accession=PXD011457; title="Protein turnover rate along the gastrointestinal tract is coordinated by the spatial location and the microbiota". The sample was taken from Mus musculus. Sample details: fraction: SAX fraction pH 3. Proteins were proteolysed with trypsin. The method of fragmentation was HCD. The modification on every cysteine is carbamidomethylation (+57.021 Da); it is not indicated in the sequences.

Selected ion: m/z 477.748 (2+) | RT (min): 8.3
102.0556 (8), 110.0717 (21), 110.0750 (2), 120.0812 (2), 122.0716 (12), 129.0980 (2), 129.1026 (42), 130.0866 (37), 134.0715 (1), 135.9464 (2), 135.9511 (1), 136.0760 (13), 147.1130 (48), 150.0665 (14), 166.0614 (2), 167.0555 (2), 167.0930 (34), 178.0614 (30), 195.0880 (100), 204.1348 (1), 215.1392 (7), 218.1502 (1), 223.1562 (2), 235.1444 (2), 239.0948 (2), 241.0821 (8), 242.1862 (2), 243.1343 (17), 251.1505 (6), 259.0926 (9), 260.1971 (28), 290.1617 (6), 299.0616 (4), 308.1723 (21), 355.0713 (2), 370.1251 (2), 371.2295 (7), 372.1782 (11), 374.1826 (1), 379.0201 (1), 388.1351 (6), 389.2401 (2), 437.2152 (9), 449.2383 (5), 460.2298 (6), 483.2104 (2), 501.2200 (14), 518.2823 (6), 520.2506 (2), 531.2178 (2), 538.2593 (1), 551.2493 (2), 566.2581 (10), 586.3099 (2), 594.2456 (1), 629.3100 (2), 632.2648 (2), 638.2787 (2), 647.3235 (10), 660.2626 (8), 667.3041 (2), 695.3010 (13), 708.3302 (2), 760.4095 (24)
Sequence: GHLEEEIK [very strong, 99%]
Elemental formula: C41H67N11O15
Calculated monoisotopic mass: 953.4818 Da
Share of listed intensity explained: 80%
Source protein: Thyroid hormone receptor interactor 11 (Trip11, B2RY51)
Protein's organism: Mus musculus
Observed mass: 953.481 Da
What each peak is: y1 147.1130, y2 260.1971, y3 389.2401, y4 518.2823, y5 647.3235, y6 760.4095, y7^2+ 449.2383, b2 195.0880, b3 308.1723, b4 437.2152, b5 566.2581, b6 695.3010, y1-18 129.1026, y1-17 130.0866, y2-18 242.1862, y3-18 371.2295, y5-18 629.3100, b3-18 290.1617, a2 167.0930, a5 538.2593, a6 667.3041, int(LE-28) 215.1392, int(HL-28) 223.1562, int(EE-18) 241.0821, int(LE) 243.1343, int(HL) 251.1505, int(EE) 259.0926, int(EEE-18) 370.1251, int(LEE) 372.1782, int(EEE) 388.1351, int(LEEE) 501.2200, immonium E 102.0556, immonium H 110.0717